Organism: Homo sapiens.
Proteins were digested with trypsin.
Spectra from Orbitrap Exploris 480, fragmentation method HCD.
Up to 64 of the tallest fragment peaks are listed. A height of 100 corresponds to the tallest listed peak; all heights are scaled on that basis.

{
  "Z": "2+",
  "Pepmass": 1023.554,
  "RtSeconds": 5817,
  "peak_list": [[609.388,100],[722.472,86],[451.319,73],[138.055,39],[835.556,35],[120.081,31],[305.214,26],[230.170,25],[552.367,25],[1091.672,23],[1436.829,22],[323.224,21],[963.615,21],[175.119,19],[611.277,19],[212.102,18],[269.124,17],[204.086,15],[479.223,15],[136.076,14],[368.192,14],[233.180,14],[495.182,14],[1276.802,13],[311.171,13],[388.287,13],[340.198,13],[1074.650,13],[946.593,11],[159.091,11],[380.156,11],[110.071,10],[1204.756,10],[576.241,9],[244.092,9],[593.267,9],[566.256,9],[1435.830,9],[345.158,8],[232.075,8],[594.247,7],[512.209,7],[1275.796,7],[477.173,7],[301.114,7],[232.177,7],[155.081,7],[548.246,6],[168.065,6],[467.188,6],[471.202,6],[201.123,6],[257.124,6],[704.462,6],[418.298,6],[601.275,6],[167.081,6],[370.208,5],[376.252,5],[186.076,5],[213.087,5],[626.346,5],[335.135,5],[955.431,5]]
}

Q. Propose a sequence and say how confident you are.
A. DQGPNVC(+57.02)ALQQILGTK(+304.21) (confident)

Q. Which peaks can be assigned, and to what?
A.
ion	m/z
y(3)	609.388
y(4)	722.472
y(1)	451.319
y(5)	835.556
tag ion	305.214
y(2)	552.367
y(7)	1091.672
y(6)	963.615
b(6)	611.277
PN internal	212.102
GPN internal	269.124
GPNV internal	368.192
b(5)-NH3	495.182
PNV internal	311.171
y(7)-NH3	1074.650
y(6)-NH3	946.593
b(4)-H2O	380.156
y(8)	1204.756
b(2)	244.092
b(6)-H2O	593.267
y(10)	1435.830
C(+57.02)AL internal	345.158
C(+57.02)A internal	232.075
b(6)-NH3	594.247
b(5)	512.209
y(9)	1275.796
b(3)	301.114
GP internal	155.081
PNVC(+57.02) internal	471.202
QQ internal	257.124
y(4)-H2O	704.462
LQQ internal	370.208
b(9)	955.431

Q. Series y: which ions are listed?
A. y1, y2, y3, y4, y5, y6, y7, y8, y9 and y10.

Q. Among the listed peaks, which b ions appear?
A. b2, b3, b5, b6 and b9.

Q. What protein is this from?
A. Periostin (POSTN, Q15063), residues 38 to 53.